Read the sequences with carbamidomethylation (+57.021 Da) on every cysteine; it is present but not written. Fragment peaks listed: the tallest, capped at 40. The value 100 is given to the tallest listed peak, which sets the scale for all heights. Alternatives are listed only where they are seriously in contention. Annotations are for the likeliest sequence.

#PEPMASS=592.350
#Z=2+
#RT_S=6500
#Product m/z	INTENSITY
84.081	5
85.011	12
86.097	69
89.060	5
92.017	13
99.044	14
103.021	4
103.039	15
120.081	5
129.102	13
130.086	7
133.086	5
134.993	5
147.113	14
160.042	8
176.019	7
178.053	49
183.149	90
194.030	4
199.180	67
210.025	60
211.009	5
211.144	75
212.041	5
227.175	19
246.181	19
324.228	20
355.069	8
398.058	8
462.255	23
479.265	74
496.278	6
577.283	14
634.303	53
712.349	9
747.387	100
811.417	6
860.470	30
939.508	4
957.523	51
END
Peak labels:
747.387 → y7
183.149 → IP-CO internal
211.144 → IP internal
479.265 → y9++
86.097 → immonium L/I
199.180 → a2
634.303 → y6
957.523 → y9
860.470 → y8
462.255 → y4
324.228 → b3
227.175 → b2
246.181 → y2
147.113 → y1
577.283 → y5
129.102 → y1-H2O
130.086 → y1-NH3
496.278 → PLLGN[+0.9840] internal
84.081 → immonium K-NH3
939.508 → y9-H2O
Peptide matches:
* LIPLLGN[+0.9840]SEVK (confidence 99%)
PTMs: deamidation on N7
Share of listed intensity explained: 75%
Bonds covered: 8 of 10
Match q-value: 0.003
Taxon: Drosophila melanogaster
Residues whose order the peaks leave open: S8-E9

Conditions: Sampled organism(s): Drosophila melanogaster. Experimental condition: material: whole adult flies; extract: anti-GFP immunoprecipitate. Proteins were digested with trypsin. Instrument: Q Exactive.